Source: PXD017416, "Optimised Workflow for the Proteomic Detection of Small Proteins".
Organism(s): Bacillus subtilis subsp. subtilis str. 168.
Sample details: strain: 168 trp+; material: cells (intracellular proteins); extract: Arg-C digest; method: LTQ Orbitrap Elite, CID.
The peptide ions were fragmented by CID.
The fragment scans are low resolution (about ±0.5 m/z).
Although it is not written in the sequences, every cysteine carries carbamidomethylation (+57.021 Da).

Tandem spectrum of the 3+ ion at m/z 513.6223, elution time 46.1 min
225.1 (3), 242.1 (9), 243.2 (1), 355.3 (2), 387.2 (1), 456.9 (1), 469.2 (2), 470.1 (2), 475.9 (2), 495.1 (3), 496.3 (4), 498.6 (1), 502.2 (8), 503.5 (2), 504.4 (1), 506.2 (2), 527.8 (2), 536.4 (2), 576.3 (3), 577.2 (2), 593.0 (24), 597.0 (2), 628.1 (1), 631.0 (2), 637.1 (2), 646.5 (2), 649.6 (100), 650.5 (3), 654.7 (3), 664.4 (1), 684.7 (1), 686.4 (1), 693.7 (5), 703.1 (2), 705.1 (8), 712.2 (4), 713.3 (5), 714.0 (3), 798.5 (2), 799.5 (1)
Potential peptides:
  LQILQWLKEPDR [90%]
Mass error: -10.8 ppm; Residues the ladder does not order: Q5-R12
Fragment assignments: 225.1 is b2-NH3+, 242.1 is b2+, 355.3 is b3+, 503.5 is b8-H2O++, 536.4 is y8++, 593.0 is y9++, 649.6 is y10++, 713.3 is y11++